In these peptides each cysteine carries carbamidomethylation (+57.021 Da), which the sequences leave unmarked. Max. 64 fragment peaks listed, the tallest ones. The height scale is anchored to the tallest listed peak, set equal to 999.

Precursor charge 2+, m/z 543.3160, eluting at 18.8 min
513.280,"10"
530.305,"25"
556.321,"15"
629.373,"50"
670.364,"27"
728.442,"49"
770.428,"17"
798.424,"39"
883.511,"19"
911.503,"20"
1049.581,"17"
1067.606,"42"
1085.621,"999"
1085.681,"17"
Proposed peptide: GSGRVVNQIR (confident, 99%)
Mods: none
Precursor error: +6.7 ppm
Matched intensity: 94%
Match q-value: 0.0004
Protein: T9SS C-terminal target domain-containing protein (D1632_04965, A0A3M7LFJ5)
Location: 764-773
Taxon: Chryseobacterium nematophagum
Measured neutral mass: 1084.617 Da
Stretches of unproven order: G1-R4
Annotated peaks:
513.280,"10" = y_4-NH3
530.305,"25" = y_4
556.321,"15" = b_6
629.373,"50" = y_5
670.364,"27" = b_7
728.442,"49" = y_6
770.428,"17" = a_8
798.424,"39" = b_8
883.511,"19" = a_9
911.503,"20" = b_9
1049.581,"17" = ?
1067.606,"42" = ?
1085.621,"999" = prec
1085.681,"17" = ?

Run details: This one is from Chryseobacterium nematophagum. Recorded for this sample: material: culture supernatant (secreted proteins); genotype: wild type; time: overnight culture; extract: TCA precipitation. Proteins were subjected to digestion with trypsin. Tandem mass spectra were obtained on timsTOF HT.